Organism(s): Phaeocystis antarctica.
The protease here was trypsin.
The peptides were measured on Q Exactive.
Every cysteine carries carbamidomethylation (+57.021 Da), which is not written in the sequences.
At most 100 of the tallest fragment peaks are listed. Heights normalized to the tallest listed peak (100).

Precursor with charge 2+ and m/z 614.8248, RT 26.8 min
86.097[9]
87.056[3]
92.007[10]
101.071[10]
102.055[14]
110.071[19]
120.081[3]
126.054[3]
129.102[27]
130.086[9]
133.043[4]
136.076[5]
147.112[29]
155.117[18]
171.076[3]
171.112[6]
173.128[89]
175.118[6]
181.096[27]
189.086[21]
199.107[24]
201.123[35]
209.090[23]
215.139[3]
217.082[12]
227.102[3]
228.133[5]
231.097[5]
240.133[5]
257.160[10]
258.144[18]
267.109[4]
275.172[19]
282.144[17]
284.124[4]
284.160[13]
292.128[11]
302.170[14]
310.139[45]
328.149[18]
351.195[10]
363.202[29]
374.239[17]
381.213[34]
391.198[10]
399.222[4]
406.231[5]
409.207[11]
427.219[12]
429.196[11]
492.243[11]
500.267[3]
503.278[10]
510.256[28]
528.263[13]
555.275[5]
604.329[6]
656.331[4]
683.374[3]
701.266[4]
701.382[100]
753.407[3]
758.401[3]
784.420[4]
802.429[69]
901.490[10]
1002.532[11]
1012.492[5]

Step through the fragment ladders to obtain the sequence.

With m/z 614.8248 and charge 2+, the precursor has a neutral mass of 1227.635 Da.

The y ions, taken from the C-terminus, build up from water plus a proton (19.018):
y1 147.112: +128.094 = K
y2 275.172: +128.060 = Q
y3 374.239: +99.067 = V
y4 503.278: +129.039 = E
y5 604.329: +101.051 = T
y6 701.382: +97.053 = P
y7 802.429: +101.047 = T
y8 901.490: +99.061 = V
y9 1002.532: +101.042 = T
Beyond the last y ion, up to the whole peptide (MH+): 226.11 = a gap, perhaps E + P

Reading from the N-terminal end, the b series starts at a proton (1.007):
b2 227.102: +226.095 = a gap, perhaps E + P
b3 328.149: +101.047 = T
b4 427.219: +99.070 = V
b5 528.263: +101.044 = T

What the steps support is [226.095 Da]TVTPTEVQK; they leave the rest open.

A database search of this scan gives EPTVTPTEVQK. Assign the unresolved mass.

Gap 226.095 -> EP (226.095)
Calculated mass 1227.635 Da; observed 1227.635 Da.

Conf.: 99%
Assigned peaks:
147.11  y1
275.17  y2
374.24  y3
503.28  y4
604.33  y5
701.38  y6
351.20  y6^2
802.43  y7
901.49  y8
1002.53  y9
227.10  b2
328.15  b3
427.22  b4
528.26  b5
129.10  y1-H2O
130.09  y1-NH3
257.16  y2-H2O
258.14  y2-NH3
683.37  y6-H2O
784.42  y7-H2O
209.09  b2-H2O
310.14  b3-H2O
409.21  b4-H2O
510.26  b5-H2O
102.06  a1
199.11  a2
399.22  a4
500.27  a5
173.13  int. TV-CO
201.12  int. TV
228.13  int. VQ
231.10  int. TE
284.16  int. TVT-H2O
302.17  int. TVT
429.20  int. TPTE
555.28  int. PTEVQ
101.07  imm. Q